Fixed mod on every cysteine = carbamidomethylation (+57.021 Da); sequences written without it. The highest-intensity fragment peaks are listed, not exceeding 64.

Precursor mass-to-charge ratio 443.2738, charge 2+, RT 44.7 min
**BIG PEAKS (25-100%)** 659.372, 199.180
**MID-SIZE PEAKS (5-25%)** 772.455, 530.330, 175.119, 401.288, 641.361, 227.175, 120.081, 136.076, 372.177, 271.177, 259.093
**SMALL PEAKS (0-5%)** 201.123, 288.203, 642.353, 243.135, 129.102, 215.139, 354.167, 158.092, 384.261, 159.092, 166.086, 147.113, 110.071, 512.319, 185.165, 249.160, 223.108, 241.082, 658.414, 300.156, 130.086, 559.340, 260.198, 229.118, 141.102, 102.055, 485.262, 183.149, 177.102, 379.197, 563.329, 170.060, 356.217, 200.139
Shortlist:
  LIEELLR, 20%
  LLEELLR, 20%
  ILEEIIR, 20%
  LLEEIIR, 20%
The sequence fits with Ile and with Leu.
Neutral mass: 884.533 Da
Peak labels, taking the likeliest candidate: y5 = 659.372 | a2 = 199.180 | y6 = 772.455 | y4 = 530.330 | y1 = 175.119 | y3 = 401.288 | y5-18 = 641.361 | b2 = 227.175 | internal IEE = 372.177 | y2-17 = 271.177 | internal EE = 259.093 | y2 = 288.203 | internal IE = 243.135 | internal IE-28 = 215.139 | internal IEE-18 = 354.167 | y1-17 = 158.092 | y3-17 = 384.261 | y4-18 = 512.319 | internal EE-18 = 241.082 | Imm-E = 102.055 | b4 = 485.262 | b3 = 356.217

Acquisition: Metaproteomic survey of the coral holobiont in nine reef-building coral species sampled as apparently healthy colonies or colonies with Stony Coral Tissue Loss Disease (SCTLD), to find molecular traits of disease progression shared across species. The runs here cover six species. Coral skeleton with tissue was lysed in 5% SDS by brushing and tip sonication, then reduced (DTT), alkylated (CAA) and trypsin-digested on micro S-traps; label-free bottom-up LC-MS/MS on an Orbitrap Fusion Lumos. Conditions of this sample: organism: Dichocoenia stokesii; material: coral nubbin (tissue with skeleton). Cleaved with trypsin. The mass spectrometer was Orbitrap Fusion Lumos.